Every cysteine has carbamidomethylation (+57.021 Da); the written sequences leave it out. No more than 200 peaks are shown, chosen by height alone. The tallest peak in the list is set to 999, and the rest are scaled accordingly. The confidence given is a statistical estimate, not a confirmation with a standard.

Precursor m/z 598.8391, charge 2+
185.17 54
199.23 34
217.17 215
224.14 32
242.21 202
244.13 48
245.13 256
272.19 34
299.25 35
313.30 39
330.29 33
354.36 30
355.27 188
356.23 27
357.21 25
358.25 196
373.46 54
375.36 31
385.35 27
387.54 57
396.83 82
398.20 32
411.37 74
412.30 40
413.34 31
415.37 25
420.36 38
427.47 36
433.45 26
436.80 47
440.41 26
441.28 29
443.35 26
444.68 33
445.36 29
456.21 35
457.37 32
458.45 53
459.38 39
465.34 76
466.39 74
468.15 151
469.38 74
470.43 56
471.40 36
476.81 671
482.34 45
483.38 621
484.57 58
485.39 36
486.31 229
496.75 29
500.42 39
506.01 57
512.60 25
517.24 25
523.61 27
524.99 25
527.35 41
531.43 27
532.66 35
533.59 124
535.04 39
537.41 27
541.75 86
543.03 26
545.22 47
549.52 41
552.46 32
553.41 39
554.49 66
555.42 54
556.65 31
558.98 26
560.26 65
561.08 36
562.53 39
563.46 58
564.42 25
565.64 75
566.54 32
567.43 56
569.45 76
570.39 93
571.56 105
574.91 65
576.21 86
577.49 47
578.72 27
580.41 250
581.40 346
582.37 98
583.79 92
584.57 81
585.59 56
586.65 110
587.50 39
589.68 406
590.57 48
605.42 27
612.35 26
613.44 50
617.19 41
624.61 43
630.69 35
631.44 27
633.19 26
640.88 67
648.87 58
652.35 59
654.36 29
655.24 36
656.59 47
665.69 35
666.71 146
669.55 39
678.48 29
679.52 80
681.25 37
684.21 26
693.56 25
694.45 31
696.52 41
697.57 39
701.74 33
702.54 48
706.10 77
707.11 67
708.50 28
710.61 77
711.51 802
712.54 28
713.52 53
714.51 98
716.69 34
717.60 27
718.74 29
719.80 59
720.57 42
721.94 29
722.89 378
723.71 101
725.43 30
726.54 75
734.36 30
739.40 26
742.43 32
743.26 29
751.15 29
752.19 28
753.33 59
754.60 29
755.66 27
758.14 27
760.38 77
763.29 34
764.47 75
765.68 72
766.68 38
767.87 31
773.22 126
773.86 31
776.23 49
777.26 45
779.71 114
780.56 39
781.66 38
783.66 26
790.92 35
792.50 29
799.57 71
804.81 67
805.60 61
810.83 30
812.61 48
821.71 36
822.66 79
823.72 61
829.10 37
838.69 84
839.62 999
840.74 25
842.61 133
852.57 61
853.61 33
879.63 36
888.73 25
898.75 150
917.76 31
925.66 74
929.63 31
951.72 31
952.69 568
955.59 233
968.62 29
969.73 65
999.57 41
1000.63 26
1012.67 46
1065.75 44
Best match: MLIQLDQIGR[Label:13C(6)15N(4)] (prob. 99%)
Modified residues: a heavy SILAC label on R10
Formula: C45[13C]6H91N11[15N]4O15S
Bond coverage: 8 of 9
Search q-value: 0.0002
From protein: ABC transporter, ATP-binding protein (NWMN_2055, A0A0H3K9T0)
Protein positions: 1-10
Taxon: Staphylococcus aureus
Stretches of unproven order: L5-D6
What each peak is:
- y1, 185.17
- y2, 242.21
- y3, 355.27
- y4, 483.38
- y6, 711.51
- y7, 839.62
- y8, 952.69
- y8^2+, 476.81
- y9^2+, 533.59
- b2, 245.13
- b3, 358.25
- b4, 486.31
- b6, 714.51
- b7, 842.61
- b8, 955.59
- b9, 1012.67
- y5-18, 580.41
- a2, 217.17
- a3, 330.29
- b5-18 or y5-17, 581.40
- precursor-18^2+, 589.68
- y4 isotope, 484.57
- y6 isotope, 712.54
- y7 isotope, 840.74

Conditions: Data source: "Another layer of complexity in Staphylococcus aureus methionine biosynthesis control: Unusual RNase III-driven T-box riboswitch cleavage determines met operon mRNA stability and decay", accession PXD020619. Species sampled: Staphylococcus aureus subsp. aureus str. Newman. Proteins were digested with trypsin. For these spectra the fragmentation method was CID. Expect fragment mass errors of up to 0.5 m/z.